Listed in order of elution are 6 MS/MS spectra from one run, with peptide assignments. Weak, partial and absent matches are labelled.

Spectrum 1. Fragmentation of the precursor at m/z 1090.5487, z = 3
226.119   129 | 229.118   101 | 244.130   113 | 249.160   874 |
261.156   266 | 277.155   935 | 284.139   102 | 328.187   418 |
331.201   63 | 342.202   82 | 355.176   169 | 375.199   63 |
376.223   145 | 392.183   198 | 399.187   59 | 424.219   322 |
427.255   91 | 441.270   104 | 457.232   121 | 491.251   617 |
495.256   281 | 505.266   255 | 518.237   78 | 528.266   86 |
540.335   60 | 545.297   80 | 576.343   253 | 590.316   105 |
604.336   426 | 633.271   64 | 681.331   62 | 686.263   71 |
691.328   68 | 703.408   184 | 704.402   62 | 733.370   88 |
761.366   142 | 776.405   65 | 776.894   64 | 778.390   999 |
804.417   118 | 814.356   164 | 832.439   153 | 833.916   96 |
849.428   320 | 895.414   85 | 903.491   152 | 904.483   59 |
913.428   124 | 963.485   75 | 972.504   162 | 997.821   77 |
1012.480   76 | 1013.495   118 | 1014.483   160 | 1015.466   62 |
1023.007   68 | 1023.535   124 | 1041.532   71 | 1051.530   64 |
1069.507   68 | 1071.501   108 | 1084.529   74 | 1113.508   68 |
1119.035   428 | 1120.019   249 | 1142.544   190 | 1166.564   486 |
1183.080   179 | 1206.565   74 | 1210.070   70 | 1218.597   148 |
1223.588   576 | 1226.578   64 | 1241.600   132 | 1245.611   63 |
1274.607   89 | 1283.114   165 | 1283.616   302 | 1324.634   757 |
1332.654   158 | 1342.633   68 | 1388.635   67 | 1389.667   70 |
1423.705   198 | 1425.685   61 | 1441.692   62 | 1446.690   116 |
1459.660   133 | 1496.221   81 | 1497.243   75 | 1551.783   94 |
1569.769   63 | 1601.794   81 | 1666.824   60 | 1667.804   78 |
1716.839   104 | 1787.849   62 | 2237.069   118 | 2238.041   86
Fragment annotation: 261.156 -> y2 | 424.219 -> y3 | 495.256 -> y4 | 681.331 -> y5 | 778.390 -> y6 | 849.428 -> y7 | 1012.480 -> y8 | 1069.507 -> y9 | 1166.564 -> y10 | 1223.588 -> y11 | 1324.634 -> y12 | 1423.705 -> y13 | 1551.783 -> y14 | 776.405 -> y14++ | 1666.824 -> y15 | 833.916 -> y15++ | 2237.069 -> y21 | 1119.035 -> y21++ | 1183.080 -> y22++ | 1218.597 -> y23++ | 1283.114 -> y24++ | 1332.654 -> y25++ | 1446.690 -> y27++ | 1496.221 -> y28++ | 277.155 -> b2 | 376.223 -> b3 | 491.251 -> b4 | 604.336 -> b5 | 703.408 -> b6 | 832.439 -> b7 | 903.491 -> b8 | 1601.794 -> b15 | 1716.839 -> b16 | 972.504 -> b18++ | 1051.530 -> b20++ | 1245.611 -> b24++ | 244.130 -> y2-NH3 | 761.366 -> y6-NH3 | 1206.565 -> y11-NH3 | 1210.070 -> y23-NH3++ | 1274.607 -> y24-NH3++ | 963.485 -> b18-H2O++ | 249.160 -> a2 | 576.343 -> a5 | 229.118 -> internal-DL | 284.139 -> internal-PW | 328.187 -> internal-LVD | 342.202 -> internal-LVE | 355.176 -> internal-APW | 399.187 -> internal-PTAE | 427.255 -> internal-VDLV | 441.270 -> internal-LVDL | 457.232 -> internal-DLVE | 518.237 -> internal-YAPW | 1283.616 -> y24++ iso1
Candidate: YLVDLVEAKPTAEGDDKVTGPGYAPWAYNK as its M+2 isotope
Confidence: 0.99
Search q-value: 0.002; Species: Verticillium dahliae

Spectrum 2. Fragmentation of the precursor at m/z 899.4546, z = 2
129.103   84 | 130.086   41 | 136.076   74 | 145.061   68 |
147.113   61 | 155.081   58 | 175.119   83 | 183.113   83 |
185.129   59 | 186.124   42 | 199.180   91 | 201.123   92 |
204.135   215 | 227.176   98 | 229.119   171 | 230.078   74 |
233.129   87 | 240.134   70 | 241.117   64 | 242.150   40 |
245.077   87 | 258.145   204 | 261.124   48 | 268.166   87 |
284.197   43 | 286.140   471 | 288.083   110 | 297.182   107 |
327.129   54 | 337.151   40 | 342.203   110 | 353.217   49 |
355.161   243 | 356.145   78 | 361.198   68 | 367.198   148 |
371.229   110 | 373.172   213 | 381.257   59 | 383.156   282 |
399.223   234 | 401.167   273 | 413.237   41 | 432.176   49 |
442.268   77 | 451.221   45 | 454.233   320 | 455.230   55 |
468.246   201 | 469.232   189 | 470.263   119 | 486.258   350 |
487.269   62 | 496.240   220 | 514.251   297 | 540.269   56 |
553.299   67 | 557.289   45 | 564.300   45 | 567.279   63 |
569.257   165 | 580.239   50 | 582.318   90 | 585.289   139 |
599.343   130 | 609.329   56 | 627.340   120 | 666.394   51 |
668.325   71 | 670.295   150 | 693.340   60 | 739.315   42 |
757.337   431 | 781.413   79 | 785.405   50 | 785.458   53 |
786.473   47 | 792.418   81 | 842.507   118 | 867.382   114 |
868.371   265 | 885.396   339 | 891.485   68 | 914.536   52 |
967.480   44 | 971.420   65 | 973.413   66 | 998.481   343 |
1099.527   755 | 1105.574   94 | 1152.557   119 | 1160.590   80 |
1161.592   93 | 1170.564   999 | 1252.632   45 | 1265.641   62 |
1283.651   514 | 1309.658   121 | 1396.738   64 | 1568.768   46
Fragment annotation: 147.113 -> y1 | 204.135 -> y2 | 367.198 -> y3 | 454.233 -> y4 | 569.257 -> y5 | 757.337 -> y7 | 885.396 -> y8 | 998.481 -> y9 | 1099.527 -> y10 | 1170.564 -> y11 | 1283.651 -> y12 | 1396.738 -> y13 | 229.119 -> b2 | 401.167 -> b4 | 514.251 -> b5 | 627.340 -> b6 | 129.103 -> y1-H2O | 130.086 -> y1-NH3 | 186.124 -> y2-H2O | 867.382 -> y8-H2O | 868.371 -> y8-NH3 | 1152.557 -> y11-H2O | 1265.641 -> y12-H2O | 383.156 -> b4-H2O | 496.240 -> b5-H2O | 609.329 -> b6-H2O | 781.413 -> b8-H2O | 201.123 -> a2 | 373.172 -> a4 | 486.258 -> a5 | 599.343 -> a6 | 185.129 -> internal-LA | 199.180 -> internal-LL-CO | 227.176 -> internal-LL | 242.150 -> internal-IQ | 284.197 -> internal-GLL | 286.140 -> internal-N[+0.9840]GL | 288.083 -> internal-DN[+0.9840]G | 399.223 -> internal-N[+0.9840]GLL | 432.176 -> internal-QSTD | 136.076 -> imm. Y
Candidate: LDN[+0.9840]GLLATIQSTDSYGK as its M+1 isotope
Confidence: 0.90

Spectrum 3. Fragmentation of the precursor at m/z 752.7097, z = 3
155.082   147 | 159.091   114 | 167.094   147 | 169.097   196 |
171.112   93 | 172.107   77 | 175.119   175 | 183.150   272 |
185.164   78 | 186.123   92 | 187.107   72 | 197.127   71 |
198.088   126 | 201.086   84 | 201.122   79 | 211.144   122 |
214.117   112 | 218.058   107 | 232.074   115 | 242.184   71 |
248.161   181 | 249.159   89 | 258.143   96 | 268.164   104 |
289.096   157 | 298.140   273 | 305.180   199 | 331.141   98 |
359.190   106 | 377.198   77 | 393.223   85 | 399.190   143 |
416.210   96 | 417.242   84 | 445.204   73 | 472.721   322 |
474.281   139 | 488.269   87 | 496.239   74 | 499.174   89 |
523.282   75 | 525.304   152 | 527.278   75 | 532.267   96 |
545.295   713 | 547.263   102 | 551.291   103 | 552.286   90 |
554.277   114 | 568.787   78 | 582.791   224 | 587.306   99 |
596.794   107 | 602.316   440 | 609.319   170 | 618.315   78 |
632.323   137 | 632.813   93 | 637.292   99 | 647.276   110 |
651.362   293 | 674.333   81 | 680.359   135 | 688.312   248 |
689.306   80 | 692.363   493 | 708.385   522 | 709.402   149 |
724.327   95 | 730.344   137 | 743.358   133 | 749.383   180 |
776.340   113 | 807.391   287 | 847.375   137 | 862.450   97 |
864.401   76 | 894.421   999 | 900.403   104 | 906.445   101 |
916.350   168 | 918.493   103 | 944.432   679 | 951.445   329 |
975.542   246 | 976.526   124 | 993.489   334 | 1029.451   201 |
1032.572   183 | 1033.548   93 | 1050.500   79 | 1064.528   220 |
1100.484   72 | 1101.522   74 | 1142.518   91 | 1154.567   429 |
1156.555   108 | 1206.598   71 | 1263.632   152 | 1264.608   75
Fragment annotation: 248.161 -> y2 | 377.198 -> y3 | 545.295 -> y5 | 692.363 -> y6 | 807.391 -> y7 | 894.421 -> y8 | 993.489 -> y9 | 1064.528 -> y10 | 155.082 -> b2 | 268.164 -> b3 | 609.319 -> b5 | 708.385 -> b6 | 862.450 -> b8 | 975.542 -> b9 | 488.269 -> b9++ | 1032.572 -> b10 | 596.794 -> b11++ | 1263.632 -> b12 | 632.323 -> b12++ | 359.190 -> y3-H2O | 527.278 -> y5-H2O | 258.143 -> internal-AVS | 289.096 -> internal-GC[+57.0215]A | 298.140 -> internal-PAE | 399.190 -> internal-PAET | 651.362 -> internal-PLFH[+57.0215]V
Candidate: GPLFH[+57.0215]VPGLGC[+57.0215]AVSDFPAETK
Confidence: 0.70
Not ruled out: another sequence or form, 0.30

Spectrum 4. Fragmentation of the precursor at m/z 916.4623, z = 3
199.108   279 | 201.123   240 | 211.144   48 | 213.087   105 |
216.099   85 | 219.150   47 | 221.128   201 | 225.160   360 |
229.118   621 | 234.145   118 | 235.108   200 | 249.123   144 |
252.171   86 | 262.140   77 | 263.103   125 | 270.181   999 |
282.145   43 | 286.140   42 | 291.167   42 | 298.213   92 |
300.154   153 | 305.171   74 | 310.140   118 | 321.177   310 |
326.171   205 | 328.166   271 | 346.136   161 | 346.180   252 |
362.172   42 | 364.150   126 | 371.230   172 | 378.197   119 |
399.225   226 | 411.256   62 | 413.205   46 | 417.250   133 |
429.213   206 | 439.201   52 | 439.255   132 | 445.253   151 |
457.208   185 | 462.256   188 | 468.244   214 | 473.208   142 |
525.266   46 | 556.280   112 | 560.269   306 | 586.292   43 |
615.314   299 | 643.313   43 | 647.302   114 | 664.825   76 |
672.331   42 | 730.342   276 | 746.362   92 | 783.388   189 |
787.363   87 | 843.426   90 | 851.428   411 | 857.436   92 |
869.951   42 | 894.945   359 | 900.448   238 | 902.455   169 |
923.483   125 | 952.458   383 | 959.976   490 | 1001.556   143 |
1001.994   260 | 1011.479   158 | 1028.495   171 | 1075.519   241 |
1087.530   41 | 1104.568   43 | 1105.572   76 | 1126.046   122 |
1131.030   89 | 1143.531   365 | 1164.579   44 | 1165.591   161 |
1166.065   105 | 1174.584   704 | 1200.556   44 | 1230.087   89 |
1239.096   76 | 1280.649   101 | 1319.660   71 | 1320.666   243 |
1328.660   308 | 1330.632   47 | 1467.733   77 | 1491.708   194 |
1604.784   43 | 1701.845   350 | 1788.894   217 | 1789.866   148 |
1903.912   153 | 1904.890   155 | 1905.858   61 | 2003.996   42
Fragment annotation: 234.145 -> y2 | 321.177 -> y3 | 468.244 -> y4 | 615.314 -> y5 | 730.342 -> y6 | 843.426 -> y7 | 900.448 -> y8 | 1143.531 -> y10 | 1789.866 -> y15 | 1904.890 -> y16 | 270.181 -> b3 | 399.225 -> b4 | 1011.479 -> y9-NH3 | 1166.065 -> y20-H2O++ | 252.171 -> b3-H2O | 1701.845 -> b15-H2O | 851.428 -> b15-H2O++ | 371.230 -> a4 | 286.140 -> internal-GID | 326.171 -> internal-VEP | 328.166 -> internal-PTF-H2O | 346.180 -> internal-PTF | 362.172 -> internal-FVD | 413.205 -> internal-DSPL | 439.255 -> internal-IVEP | 560.269 -> internal-PTFVD | 647.302 -> internal-PTFVDS
Candidate: GIVEPTFVDSPLYK[+58.0055]DQGIDFFSSK
Confidence: 0.70
Not ruled out: another sequence or form, 0.30

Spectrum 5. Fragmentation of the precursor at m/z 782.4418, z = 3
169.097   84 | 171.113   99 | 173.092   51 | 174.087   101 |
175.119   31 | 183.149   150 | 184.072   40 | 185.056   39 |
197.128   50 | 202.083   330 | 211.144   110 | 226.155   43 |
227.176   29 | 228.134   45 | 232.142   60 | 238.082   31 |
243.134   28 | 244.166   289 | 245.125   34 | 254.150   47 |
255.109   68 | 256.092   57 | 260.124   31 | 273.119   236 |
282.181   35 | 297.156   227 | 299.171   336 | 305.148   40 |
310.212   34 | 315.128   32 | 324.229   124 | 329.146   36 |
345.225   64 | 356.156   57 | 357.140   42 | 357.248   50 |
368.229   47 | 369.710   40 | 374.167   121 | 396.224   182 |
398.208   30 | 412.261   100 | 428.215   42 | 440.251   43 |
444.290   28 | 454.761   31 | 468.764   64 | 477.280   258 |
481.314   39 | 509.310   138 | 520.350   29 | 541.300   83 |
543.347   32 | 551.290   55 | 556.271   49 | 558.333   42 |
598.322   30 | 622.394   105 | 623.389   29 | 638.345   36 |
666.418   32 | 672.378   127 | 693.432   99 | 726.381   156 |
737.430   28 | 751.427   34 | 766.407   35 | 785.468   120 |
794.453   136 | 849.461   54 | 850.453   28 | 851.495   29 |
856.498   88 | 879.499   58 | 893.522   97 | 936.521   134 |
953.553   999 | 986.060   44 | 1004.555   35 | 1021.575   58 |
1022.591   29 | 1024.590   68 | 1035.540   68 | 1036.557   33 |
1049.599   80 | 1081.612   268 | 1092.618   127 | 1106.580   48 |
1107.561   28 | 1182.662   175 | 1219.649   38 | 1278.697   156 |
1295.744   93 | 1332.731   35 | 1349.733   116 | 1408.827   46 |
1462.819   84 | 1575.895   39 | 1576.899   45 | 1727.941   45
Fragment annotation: nothing assigned
Candidate: none found

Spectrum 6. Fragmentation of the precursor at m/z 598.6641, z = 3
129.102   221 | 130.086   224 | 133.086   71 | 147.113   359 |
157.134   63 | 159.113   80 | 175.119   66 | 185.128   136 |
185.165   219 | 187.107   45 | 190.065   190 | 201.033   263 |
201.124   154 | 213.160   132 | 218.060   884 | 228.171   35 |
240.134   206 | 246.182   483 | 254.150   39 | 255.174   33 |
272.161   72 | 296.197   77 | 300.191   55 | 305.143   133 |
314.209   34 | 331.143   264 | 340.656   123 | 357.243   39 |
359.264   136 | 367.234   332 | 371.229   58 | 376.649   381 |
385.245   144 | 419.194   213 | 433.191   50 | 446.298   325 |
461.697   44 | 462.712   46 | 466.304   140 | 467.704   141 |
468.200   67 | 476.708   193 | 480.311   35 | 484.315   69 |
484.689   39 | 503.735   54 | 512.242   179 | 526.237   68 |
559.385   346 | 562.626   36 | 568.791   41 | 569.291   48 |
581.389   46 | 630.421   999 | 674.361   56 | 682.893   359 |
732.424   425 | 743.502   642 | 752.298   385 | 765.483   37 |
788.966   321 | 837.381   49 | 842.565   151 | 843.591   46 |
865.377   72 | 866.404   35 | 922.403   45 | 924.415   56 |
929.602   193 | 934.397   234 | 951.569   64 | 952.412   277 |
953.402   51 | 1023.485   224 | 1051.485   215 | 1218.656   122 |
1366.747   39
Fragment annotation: 147.113 -> y1 | 246.182 -> y2 | 359.264 -> y3 | 446.298 -> y4 | 559.385 -> y5 | 630.421 -> y6 | 743.502 -> y7 | 842.565 -> y8 | 929.602 -> y9 | 682.893 -> y13++ | 732.424 -> y14++ | 788.966 -> y15++ | 218.060 -> b2 | 331.143 -> b3 | 752.298 -> b7 | 865.377 -> b8 | 952.412 -> b9 | 1051.485 -> b10 | 129.102 -> y1-H2O | 130.086 -> y1-NH3 | 228.171 -> y2-H2O | 934.397 -> b9-H2O | 190.065 -> a2 | 924.415 -> a9 | 1023.485 -> a10 | 157.134 -> internal-LA-CO | 159.113 -> internal-SV-CO | 185.128 -> internal-LA | 185.165 -> internal-IV-CO | 187.107 -> internal-SV | 201.124 -> internal-LS | 213.160 -> internal-IV | 254.150 -> internal-ALS-H2O | 272.161 -> internal-ALS | 296.197 -> internal-LSI-H2O | 300.191 -> internal-LSV | 314.209 -> internal-LSI | 371.229 -> internal-SVLA | 385.245 -> internal-LALS
Candidate: GC[+57.0215]IVGQDLSVLALSIVK and a sodium ion in place of a proton (+21.982 Da), position not fixed by the fragments
Confidence: 0.90
Species: Verticillium dahliae

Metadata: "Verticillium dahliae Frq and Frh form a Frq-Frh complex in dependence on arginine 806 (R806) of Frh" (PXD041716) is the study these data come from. The analysed material came from Verticillium dahliae JR2. Experimental condition: strain: JR2; material: mycelium; medium: simulated xylem medium (liquid); time: 2 days. enzyme=trypsin. Which instrument and fragmentation? Q Exactive HF and HCD.